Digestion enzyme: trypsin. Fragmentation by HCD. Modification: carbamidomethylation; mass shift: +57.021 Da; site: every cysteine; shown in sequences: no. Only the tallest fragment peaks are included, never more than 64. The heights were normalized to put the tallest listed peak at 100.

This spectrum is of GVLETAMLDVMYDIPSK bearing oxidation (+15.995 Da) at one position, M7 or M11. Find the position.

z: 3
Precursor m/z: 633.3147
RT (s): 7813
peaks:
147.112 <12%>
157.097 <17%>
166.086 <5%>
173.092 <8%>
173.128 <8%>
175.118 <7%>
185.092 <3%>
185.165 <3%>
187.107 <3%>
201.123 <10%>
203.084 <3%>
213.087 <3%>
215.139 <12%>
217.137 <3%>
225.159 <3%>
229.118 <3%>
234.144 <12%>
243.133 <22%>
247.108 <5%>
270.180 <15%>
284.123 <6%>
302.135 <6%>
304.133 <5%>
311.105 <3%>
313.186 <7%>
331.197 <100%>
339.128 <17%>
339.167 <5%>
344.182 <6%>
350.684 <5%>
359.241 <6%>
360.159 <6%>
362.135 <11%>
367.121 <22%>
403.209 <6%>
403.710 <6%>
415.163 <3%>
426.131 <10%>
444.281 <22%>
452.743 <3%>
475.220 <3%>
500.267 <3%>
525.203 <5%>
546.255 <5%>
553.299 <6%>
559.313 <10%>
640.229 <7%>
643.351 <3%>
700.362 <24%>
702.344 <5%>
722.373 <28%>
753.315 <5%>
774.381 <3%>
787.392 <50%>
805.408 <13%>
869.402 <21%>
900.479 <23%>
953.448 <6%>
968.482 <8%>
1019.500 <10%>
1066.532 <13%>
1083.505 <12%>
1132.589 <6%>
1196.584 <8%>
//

Supporting ion data: y7 at 869.402, y8 at 968.482 and y9 at 1083.505. Fit: M11, not M7. The modification sits at M11, so the peptide is GVLETAMLDVM[Oxidation]YDIPSK.

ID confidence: very high
Peak identities:
| m/z | ion |
|---|---|
| 147.112 | y1 |
| 234.144 | y2 |
| 331.197 | y3 |
| 444.281 | y4 |
| 559.313 | y5 |
| 722.373 | y6 |
| 869.402 | y7 |
| 968.482 | y8 |
| 1083.505 | y9 |
| 1196.584 | y10 |
| 157.097 | b2 |
| 270.180 | b3 |
| 500.267 | b5 |
| 702.344 | b7 |
| 313.186 | y3-H2O |
| 805.408 | y7-CH4SO |
| 1019.500 | y9-CH4SO |
| 1132.589 | y10-CH4SO |
| 553.299 | b6-H2O |
| 173.092 | int TA |
| 185.092 | int PS |
| 201.123 | int LD-CO |
| 203.084 | int AM |
| 215.139 | int LE-CO |
| 229.118 | int LD |
| 243.133 | int LE |
| 247.108 | int VM[Oxidation] |
| 284.123 | int ETA-H2O |
| 302.135 | int ETA |
| 304.133 | int TAM |
| 311.105 | int M[Oxidation]Y |
| 344.182 | int LET |
| 360.159 | int MLD |
| 362.135 | int DVM[Oxidation] |
| 426.131 | int M[Oxidation]YD |
| 475.220 | int LDVM[Oxidation] |
| 525.203 | int DVM[Oxidation]Y |